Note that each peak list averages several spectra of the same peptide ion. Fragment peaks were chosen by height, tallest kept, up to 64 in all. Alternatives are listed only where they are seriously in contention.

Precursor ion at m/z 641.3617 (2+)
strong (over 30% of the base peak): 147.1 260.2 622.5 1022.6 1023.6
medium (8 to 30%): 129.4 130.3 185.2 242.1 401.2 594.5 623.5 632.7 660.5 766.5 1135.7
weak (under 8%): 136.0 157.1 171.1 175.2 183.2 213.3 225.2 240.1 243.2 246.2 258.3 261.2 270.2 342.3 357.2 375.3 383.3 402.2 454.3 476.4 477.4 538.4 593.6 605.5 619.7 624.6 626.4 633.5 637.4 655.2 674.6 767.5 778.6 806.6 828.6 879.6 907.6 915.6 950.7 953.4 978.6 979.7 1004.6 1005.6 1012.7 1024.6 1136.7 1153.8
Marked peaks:
* 147.1 = y1 +K
* 260.2 = y2 +L
* 375.3 = y3 +D
* 476.4 = y4 +T
* 660.5 = y6 +PS
* 828.6 = y8 +PA
* 915.6 = y9 +S
* 1012.7 = y10 +P
* 270.2 = b2 +RL
* 454.3 = b4 +PS
* 622.5 = b6 +PA
* 806.6 = b8 +PS
* 907.6 = b9 +T
* 1022.6 = b10 +D
* 1135.7 = b11 +L
* 605.5 = b6-NH3
* 1004.6 = b10-H2O
* 1005.6 = b10-NH3
* 594.5 = a6
* 242.1 = a2 or y2-H2O
* 632.7 = parent-H2O²⁺
* 623.5 = b6 iso1
* 1023.6 = b10 iso1
* 1136.7 = b11 iso1
Putative peptide: RLPSPAPSTDLK
Assignment confidence: secure, 99%
Other contenders: none found
Elemental formula: C56H96N16O18 | Monoisotopic mass: 1280.7089 Da | Explained intensity: 63% | Bonds covered: 8 of 11 | Residues the ladder does not order: R1-L2, P5-A6, P7-S8

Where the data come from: The sample was prepared from Zea mays. The technique used to fragment the peptides was HCD. Fragments were measured at unit resolution, so match them within 0.5 m/z.